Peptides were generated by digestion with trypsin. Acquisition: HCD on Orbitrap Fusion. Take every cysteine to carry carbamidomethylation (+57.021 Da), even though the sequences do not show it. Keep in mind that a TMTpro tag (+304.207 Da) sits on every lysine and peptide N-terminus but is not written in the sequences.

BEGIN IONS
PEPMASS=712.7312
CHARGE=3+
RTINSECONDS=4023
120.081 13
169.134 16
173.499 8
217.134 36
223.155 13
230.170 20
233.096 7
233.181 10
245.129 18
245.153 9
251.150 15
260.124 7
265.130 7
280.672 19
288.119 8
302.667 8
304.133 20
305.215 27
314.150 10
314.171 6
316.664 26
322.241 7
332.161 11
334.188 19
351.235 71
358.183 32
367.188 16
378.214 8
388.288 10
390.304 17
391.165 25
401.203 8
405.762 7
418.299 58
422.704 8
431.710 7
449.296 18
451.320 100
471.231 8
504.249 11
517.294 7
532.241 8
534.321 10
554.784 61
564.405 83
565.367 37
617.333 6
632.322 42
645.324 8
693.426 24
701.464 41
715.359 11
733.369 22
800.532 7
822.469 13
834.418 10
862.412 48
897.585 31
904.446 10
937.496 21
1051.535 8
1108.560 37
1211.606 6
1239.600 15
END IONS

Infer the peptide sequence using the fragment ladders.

The precursor has m/z 712.7312 and charge 3+, which gives a neutral mass of 2135.172 Da.

y series, C-terminal residue first, counted from water plus a proton (19.018):
y1 451.320: +432.302 = K(+304.21)
y2 564.405: +113.085 = L/I
y3 701.464: +137.059 = H
y4 800.532: +99.068 = V
y5 897.585: +97.053 = P
Last y ion to MH+: 1238.59 = an unassigned stretch

b series read N-terminus first; origin at a proton (1.007):
b1 418.299: +417.292 = L/I with the terminal +304.21
b2 565.367: +147.068 = F
b3 693.426: +128.059 = Q
b4 822.469: +129.043 = E
b5 937.496: +115.027 = D
b6 1051.535: +114.039 = N
b7 1108.560: +57.025 = G
b8 1239.600: +131.040 = M

Answer: the peptide is LFQEDNGMPVHLK, with calculated mass 2135.169 Da. The steps do not tell L from I, so the letters chosen there are not shown by the ladders.

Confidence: almost certain
Peak assignments: 451.320 y_1; 564.405 y_2; 701.464 y_3; 351.235 y_3 2+; 800.532 y_4; 897.585 y_5; 449.296 y_5 2+; 418.299 b_1; 565.367 b_2; 693.426 b_3; 822.469 b_4; 937.496 b_5; 1051.535 b_6; 1108.560 b_7; 1239.600 b_8; 390.304 a_1; 1211.606 a_8; 223.155 internal HL-CO; 251.150 internal HL; 334.188 internal PVH; 120.081 Imm-F; 305.215 tag ion